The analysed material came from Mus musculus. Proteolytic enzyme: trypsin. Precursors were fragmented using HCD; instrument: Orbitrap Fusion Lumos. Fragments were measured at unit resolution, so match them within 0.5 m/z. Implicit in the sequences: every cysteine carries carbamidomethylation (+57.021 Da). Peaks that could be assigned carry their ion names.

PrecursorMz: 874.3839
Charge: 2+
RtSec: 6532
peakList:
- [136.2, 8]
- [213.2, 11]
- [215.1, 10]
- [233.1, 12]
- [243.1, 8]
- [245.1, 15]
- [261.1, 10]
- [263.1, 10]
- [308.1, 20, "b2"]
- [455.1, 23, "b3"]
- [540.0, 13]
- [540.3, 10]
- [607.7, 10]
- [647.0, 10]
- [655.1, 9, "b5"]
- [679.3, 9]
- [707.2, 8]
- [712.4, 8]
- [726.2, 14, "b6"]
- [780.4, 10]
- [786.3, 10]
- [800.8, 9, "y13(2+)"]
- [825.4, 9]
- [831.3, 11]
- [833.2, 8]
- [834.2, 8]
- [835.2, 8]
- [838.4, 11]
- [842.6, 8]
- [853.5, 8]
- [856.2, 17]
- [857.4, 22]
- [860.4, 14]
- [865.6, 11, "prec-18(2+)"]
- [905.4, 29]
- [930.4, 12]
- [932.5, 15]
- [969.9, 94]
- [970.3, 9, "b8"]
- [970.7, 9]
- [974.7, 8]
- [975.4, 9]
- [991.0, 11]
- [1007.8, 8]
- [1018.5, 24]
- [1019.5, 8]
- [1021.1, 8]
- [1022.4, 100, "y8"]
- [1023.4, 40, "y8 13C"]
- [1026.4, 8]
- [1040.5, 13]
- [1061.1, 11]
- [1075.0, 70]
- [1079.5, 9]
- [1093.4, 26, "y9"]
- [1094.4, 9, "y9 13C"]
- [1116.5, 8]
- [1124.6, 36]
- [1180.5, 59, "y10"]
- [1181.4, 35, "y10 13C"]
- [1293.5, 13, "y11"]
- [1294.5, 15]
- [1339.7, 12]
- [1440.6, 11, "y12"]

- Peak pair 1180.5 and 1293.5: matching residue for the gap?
  Gap of 113.0 observed, consistent with residue mass 113.1 for leucine or isoleucine (L/I).

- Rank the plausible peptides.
  FCM[+15.9949]ISAPFCDSQLR
Confidence: 0.99

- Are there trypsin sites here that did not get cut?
  Zero missed sites.

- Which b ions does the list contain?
  b2, b3, b5, b6 and b8.